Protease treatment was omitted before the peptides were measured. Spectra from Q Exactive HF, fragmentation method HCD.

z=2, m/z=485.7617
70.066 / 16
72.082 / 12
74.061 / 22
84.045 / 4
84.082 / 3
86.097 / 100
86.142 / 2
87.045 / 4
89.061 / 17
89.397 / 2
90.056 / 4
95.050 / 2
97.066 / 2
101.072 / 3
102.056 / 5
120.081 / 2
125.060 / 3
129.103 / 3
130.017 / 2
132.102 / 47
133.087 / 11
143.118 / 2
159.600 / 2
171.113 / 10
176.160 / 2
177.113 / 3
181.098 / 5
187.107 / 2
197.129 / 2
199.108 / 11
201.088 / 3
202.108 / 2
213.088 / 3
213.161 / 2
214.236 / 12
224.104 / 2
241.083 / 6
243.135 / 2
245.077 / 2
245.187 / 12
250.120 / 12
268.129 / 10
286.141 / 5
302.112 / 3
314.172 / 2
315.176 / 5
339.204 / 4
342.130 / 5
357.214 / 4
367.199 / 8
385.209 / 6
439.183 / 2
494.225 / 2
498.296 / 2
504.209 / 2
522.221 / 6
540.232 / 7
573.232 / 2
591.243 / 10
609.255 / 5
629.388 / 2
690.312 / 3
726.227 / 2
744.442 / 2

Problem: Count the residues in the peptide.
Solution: Residues: 9.

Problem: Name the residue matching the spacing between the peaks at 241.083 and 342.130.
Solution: The distance between the peaks is 101.047, which fits the residue mass of threonine (T), 101.048.

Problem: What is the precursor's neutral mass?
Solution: 969.509 Da, which is the difference m/z − 1.00728 multiplied by 2.

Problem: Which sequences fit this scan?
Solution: (pyro)-QETPTSVLL (near certain, 99%)

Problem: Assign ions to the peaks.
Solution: imm(P) = 70.07; imm(V) = 72.08; imm(T) = 74.06; a1 = 84.05; imm(L/I) = 86.10; imm(Q) = 101.07; imm(E) = 102.06; y1 = 132.10; internal TP-CO = 171.11; internal TP-H2O = 181.10; internal SV = 187.11; internal TP = 199.11; a2 = 213.09; internal VL = 213.16; b2 = 241.08; y2 = 245.19; internal PTS-H2O = 268.13; internal PTS = 286.14; b3 = 342.13; internal PTSV = 385.21; b4 = 439.18; internal PTSVL = 498.30; b5-H2O = 522.22; b5 = 540.23; b6-H2O = 609.26; y6 = 629.39